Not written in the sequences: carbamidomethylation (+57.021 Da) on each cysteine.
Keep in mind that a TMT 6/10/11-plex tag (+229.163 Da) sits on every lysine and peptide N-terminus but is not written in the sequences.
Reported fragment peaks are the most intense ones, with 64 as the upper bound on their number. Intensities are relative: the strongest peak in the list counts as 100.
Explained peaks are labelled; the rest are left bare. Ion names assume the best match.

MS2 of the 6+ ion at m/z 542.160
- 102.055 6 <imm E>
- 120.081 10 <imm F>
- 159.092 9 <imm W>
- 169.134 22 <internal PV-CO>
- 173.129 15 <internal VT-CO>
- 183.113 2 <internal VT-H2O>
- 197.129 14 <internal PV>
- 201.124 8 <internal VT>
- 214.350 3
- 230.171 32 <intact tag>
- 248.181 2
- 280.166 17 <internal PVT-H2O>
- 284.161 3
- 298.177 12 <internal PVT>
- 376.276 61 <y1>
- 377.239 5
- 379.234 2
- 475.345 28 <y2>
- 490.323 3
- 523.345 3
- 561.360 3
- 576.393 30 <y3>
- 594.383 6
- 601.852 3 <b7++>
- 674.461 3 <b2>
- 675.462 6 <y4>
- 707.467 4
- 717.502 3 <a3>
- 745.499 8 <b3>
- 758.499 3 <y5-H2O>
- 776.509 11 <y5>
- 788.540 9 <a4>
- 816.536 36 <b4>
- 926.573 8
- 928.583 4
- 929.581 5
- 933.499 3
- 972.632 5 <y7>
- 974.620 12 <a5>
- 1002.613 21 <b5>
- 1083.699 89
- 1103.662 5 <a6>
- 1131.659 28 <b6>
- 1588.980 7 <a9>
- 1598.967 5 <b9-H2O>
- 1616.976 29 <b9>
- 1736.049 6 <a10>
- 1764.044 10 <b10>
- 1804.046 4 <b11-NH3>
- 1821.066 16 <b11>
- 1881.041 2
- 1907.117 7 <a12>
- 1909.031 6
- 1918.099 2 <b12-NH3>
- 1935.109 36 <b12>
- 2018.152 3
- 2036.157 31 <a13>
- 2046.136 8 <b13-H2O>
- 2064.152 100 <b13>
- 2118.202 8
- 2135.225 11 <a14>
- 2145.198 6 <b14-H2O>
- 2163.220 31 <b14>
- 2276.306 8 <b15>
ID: SKAAWEAGKFGNEVIPVTVTVK
Conf.: firm
Modifications: only the fixed ones | Elemental formula: C139[13C]16H251N31[15N]4O39 | Intensity explained: 82% | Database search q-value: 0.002 | Protein: Acetyl-CoA acetyltransferase, mitochondrial (ACAT1, P24752) | Protein positions: 222-243 | Protein's organism: Homo sapiens | Measured neutral mass: 3246.916 Da

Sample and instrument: The sample originates from Homo sapiens. Recorded for this sample: strain: iPSC line with NKX2-1 GFP and SFTPC tdTomato reporters; material: iPSC-derived alveolar epithelial type 2 cells; genotype: doxycycline-inducible KRAS G12D in AAVS1; extract: whole proteome; tmt mix: doxycycline vs vehicle. Protein cleavage by trypsin. The peptides were measured on Q Exactive HF-X. Multiply charged fragments may be listed at their singly charged m/z, since the data were charge-deconvoluted.